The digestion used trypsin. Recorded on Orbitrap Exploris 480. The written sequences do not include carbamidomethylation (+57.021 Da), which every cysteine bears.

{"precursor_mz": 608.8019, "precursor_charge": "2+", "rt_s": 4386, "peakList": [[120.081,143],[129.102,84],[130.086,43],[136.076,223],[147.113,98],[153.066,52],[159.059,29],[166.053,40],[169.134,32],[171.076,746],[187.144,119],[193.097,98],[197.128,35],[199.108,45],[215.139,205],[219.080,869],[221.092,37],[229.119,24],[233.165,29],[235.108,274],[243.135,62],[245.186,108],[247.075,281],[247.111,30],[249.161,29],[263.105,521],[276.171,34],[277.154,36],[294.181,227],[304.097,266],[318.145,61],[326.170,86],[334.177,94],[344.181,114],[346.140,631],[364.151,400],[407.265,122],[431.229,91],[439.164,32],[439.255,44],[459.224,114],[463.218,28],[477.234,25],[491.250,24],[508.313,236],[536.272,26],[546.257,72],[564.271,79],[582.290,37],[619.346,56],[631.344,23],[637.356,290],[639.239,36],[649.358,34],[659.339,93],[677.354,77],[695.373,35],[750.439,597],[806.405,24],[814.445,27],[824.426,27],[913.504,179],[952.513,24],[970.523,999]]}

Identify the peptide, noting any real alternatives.
DMGYLETLFK
P(correct): 99%

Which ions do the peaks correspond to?
120.081	imm. F
129.102	y1-H2O
130.086	y1-NH3
136.076	imm. Y
147.113	y1
187.144	internal TL-CO
193.097	internal GY-CO
197.128	internal TL-H2O
215.139	internal TL
219.080	a2
221.092	internal GY
243.135	internal LE
247.075	b2
276.171	y2-H2O
277.154	y2-NH3
294.181	y2
304.097	b3
326.170	internal LET-H2O
334.177	internal GYL
344.181	internal LET
407.265	y3
463.218	internal GYLE
491.250	internal ETLF
508.313	y4
619.346	y5-H2O
637.356	y5
750.439	y6
913.504	y7
952.513	y8-H2O
970.523	y8

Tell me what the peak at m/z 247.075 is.
m/z 247.075 is assigned as b2, that is, the first 2 residues (DM), charge 1+.

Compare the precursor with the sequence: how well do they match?
Computed m/z 608.7996, giving +3.8 ppm error.